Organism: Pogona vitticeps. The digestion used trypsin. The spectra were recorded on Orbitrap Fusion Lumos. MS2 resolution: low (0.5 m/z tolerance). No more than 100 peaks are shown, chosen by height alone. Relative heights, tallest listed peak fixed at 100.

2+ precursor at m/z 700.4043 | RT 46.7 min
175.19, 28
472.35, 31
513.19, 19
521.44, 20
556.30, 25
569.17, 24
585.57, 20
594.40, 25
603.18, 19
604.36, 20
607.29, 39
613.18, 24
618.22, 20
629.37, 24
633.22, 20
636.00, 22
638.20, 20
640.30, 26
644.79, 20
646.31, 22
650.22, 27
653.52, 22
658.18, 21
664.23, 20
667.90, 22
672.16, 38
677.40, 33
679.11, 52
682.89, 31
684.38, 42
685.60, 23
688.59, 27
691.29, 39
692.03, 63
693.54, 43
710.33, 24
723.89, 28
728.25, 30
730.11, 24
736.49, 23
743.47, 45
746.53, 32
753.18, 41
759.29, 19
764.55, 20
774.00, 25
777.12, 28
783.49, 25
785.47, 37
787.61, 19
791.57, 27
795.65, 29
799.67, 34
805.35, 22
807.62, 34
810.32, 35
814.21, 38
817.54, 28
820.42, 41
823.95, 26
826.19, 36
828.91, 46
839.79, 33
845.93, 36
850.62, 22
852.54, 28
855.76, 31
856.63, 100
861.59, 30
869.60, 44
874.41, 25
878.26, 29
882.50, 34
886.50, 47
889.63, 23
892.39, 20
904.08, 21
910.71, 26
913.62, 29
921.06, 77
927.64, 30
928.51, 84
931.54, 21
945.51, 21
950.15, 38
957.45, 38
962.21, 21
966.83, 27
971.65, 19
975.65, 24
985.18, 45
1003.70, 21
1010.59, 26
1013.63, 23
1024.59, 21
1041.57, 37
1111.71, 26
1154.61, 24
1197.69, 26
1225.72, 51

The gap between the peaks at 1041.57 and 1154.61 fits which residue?
The gap comes to 113.04. The residue that fits is leucine or isoleucine (L/I), residue mass 113.08.

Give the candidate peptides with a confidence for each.
GLTTQRAAEILAR - almost certain

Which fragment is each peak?
y1 = 175.19, y4 = 472.35, y12++ = 672.16, parent-H2O++ = 691.29, b7-H2O = 710.33, y7 = 743.47, b9 = 928.51, y9-NH3 = 1010.59, a10 = 1013.63, b10-NH3 = 1024.59, b10 = 1041.57, b11 = 1154.61, b12 = 1225.72

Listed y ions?
y1, y4, y7 and y12.

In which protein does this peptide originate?
Sodium/potassium-transporting ATPase subunit alpha (ATP1A1, A0ABM5FQV5), residues 61 to 73.

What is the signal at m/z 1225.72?
What appears at m/z 1225.72 is b12, namely the first 12 residues (GLTTQRAAEILA), charge 1+.